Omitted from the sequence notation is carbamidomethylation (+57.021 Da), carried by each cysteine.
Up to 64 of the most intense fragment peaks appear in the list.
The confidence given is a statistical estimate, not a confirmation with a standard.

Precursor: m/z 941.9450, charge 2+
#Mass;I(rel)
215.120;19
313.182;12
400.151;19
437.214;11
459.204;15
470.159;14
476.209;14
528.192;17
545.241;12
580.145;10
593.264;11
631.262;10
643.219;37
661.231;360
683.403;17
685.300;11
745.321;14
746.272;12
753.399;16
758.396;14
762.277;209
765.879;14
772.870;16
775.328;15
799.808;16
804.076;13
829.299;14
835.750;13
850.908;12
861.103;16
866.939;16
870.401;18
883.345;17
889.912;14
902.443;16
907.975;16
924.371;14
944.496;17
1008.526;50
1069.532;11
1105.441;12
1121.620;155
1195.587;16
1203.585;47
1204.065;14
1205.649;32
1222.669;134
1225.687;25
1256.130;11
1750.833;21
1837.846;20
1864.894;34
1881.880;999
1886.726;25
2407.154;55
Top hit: VVVHK(+86.04)ETEITPEDGED [40%]; other [60%]
Neutral mass: 1881.875 Da
Fragment matches:
- internal PEDGE, 528.192
- y6-18, 643.219
- y6, 661.231
- y7, 762.277
- b8, 1008.526
- y10, 1105.441
- b9, 1121.620
- b10-17, 1205.649
- b10, 1222.669

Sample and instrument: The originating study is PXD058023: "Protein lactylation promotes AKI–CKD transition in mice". Material from Mus musculus was analysed. Sample conditions: material: kidney. The protease here was trypsin. MS used: timsTOF Pro. Processing: isotope clusters collapsed and converted to charge 1; other peaks left as measured.